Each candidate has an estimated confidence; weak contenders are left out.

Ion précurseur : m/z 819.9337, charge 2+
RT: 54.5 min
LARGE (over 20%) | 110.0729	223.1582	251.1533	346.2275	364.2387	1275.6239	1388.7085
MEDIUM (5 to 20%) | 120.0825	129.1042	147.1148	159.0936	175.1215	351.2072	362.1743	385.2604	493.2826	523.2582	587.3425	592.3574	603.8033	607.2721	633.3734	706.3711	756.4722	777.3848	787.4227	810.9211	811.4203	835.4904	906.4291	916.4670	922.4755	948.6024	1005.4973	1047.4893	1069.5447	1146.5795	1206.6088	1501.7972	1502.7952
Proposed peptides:
1. HLIEVMEAEMAPIR	0.99
Modified residues: none | Molecular formula: C71H119N19O21S2 | Theoretical neutral mass: 1637.8269 Da | Precursor error: +15.8 ppm | Bonds covered: 10 of 13 | From protein: Tryptophan--tRNA ligase (trpS, A0AB35G172)
Assignments: 110.0729: imm. H, 175.1215: y1, 223.1582: a2, 251.1533: b2, 346.2275: b3-H2O, 364.2387: b3, 385.2604: y3, 493.2826: b4, 587.3425: y5, 592.3574: b5, 787.4227: y7, 810.9211: precursor-H2O++, 811.4203: precursor-NH3++, 916.4670: y8, 1146.5795: y10, 1275.6239: y11, 1388.7085: y12, 1501.7972: y13, 1502.7952: y13 isotope

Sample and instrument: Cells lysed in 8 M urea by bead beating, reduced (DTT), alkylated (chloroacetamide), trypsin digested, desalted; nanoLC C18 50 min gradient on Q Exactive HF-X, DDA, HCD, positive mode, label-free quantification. Proteins were digested with trypsin. Mass spectrometer Q Exactive HF-X, fragmentation HCD.